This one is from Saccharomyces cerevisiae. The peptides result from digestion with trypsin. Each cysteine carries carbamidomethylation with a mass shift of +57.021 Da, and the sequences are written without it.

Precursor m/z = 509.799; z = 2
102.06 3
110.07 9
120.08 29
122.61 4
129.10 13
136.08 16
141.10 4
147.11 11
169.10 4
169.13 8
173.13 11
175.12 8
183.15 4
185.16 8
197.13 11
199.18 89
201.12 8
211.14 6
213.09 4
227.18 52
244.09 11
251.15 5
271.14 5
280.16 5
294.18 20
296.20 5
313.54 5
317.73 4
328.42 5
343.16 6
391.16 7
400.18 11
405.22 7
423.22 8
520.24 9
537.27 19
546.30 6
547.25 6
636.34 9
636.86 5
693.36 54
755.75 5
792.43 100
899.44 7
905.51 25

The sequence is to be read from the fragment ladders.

The neutral mass calculated from the precursor m/z 509.799 and charge 2+ is 1017.583 Da.

y series | from C-terminus | start H2O + H+ (19.018):
y1 147.11: +128.09 = K
y2 294.18: +147.07 = F
y3 423.22: +129.04 = E
y4 537.27: +114.05 = N
y5 636.34: +99.07 = V
y6 693.36: +57.02 = G
y7 792.43: +99.07 = V
y8 905.51: +113.08 = L/I
Last y ion to whole peptide (MH+): 113.08 = L/I

ILVGVNEFK, calculated mass 1017.586 Da, is the peptide that was matched. The mass differences alone cannot distinguish L from I.

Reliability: secure
Ion assignments: [(147.11, "y1"), (294.18, "y2"), (423.22, "y3"), (537.27, "y4"), (636.34, "y5"), (693.36, "y6"), (792.43, "y7"), (905.51, "y8"), (227.18, "b2"), (129.10, "y1-H2O"), (405.22, "y3-H2O"), (520.24, "y4-NH3"), (199.18, "a2"), (244.09, "internal NE"), (271.14, "internal GVN"), (343.16, "internal VNE"), (391.16, "internal NEF"), (400.18, "internal GVNE"), (102.06, "immonium E"), (120.08, "immonium F")]